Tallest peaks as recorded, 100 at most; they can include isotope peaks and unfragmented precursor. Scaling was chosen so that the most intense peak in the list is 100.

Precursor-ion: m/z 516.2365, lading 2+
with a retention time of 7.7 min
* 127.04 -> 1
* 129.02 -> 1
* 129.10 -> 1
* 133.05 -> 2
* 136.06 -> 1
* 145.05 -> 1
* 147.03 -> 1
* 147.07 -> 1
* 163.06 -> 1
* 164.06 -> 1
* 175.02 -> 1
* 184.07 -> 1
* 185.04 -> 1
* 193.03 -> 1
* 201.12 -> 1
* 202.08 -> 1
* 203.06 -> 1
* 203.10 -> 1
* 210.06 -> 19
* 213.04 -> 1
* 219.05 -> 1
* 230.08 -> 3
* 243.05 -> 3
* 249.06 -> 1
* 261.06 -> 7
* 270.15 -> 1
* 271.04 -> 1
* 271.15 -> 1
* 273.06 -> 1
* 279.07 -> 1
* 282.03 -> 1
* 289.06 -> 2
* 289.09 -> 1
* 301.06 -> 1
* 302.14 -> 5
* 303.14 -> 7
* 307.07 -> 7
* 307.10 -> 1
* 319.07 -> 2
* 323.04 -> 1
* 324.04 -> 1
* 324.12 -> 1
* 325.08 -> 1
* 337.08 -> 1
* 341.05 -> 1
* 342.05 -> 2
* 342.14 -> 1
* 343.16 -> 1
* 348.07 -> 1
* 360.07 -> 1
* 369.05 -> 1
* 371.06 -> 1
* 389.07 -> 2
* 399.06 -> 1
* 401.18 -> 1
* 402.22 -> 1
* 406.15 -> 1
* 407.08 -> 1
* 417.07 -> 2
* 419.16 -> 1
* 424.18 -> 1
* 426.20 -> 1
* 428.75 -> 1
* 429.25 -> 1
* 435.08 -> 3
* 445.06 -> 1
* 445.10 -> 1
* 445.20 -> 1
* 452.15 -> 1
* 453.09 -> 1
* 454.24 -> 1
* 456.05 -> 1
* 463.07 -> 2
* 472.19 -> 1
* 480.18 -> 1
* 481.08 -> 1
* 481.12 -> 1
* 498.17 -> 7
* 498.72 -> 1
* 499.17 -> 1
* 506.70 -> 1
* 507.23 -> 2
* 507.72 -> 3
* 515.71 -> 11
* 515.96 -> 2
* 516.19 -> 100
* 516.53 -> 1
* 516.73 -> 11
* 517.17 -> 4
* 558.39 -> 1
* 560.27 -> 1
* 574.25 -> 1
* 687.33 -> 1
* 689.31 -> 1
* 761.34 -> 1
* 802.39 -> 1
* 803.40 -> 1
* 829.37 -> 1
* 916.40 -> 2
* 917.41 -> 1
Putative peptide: NDLEDKNSP
Posterior probability: 90%
Chemical formula: C41H66N12O19
Monoisotopic mass: 1030.4567 Da
Error: +1.7 ppm
Intensity explained: 7%
Bonds covered: 5 of 8
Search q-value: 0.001
Protein match: FXYD domain-containing ion transport regulator 3 (FXYD3, Q14802)
Protein positions: 21-29
Order taken from the database: N1-D2, D5-N7
Identified fragments:
202.08 a2
203.10 y2
230.08 b2
343.16 b3
507.23 prec-H2O^2+
507.72 prec-NH3^2+
560.27 y5
689.31 y6
802.39 y7
803.40 y7 M+1
829.37 b7
916.40 b8
917.41 b8 M+1

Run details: Material from Homo sapiens was analysed. The spectra come from peptides that were not subjected to protease digestion. Precursor fragmentation: HCD.